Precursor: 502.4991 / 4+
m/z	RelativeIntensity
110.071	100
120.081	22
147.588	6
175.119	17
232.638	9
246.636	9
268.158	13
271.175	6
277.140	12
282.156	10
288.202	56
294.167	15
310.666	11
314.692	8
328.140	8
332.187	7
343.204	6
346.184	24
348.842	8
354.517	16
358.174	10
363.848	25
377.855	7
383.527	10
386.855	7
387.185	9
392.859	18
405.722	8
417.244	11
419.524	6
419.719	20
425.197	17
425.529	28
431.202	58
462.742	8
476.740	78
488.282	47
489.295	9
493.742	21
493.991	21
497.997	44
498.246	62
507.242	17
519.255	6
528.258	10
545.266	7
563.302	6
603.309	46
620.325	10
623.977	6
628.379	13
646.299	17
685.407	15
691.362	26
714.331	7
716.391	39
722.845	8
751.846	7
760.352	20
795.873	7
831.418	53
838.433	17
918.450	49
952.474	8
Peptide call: HRPTAGAFNHSDLDAELR
Confidence in the match: 0.99
Next best: nothing close
Chemical formula: C85H131N29O28
Error: -2.3 ppm
Explained intensity: 79%
Bonds covered: 16 of 17
Neutral mass: 2005.967 Da
Residues the ladder does not order: P3-T4
Ion assignments: y1 at 175.119, y2 at 288.202, y3 at 417.244, y4 at 488.282, y5 at 603.309, y6 at 716.391, y7 at 831.418, y8 at 918.450, y9 2+ at 528.258, y13 2+ at 722.845, y17 3+ at 623.977, b2 at 294.167, b2 2+ at 147.588, b4 2+ at 246.636, b5 at 563.302, b5 2+ at 282.156, b6 at 620.325, b6 2+ at 310.666, b7 at 691.362, b7 2+ at 346.184, b8 at 838.433, b8 2+ at 419.719, b9 at 952.474, b9 2+ at 476.740, b10 2+ at 545.266, b10 3+ at 363.848, b11 3+ at 392.859, b12 2+ at 646.299, b12 3+ at 431.202, b14 2+ at 760.352, b14 3+ at 507.242, b15 2+ at 795.873, y2-NH3 at 271.175, y9-H2O 2+ at 519.255, y13-NH3 2+ at 714.331, b2-NH3 at 277.140, b14-NH3 2+ at 751.846, precursor-H2O 4+ at 497.997, precursor-NH3 4+ at 498.246, H immonium at 110.071, F immonium at 120.081

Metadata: The sample: run type: standard. Fragmentation = HCD. No biological sample was used; the peptides were synthesised.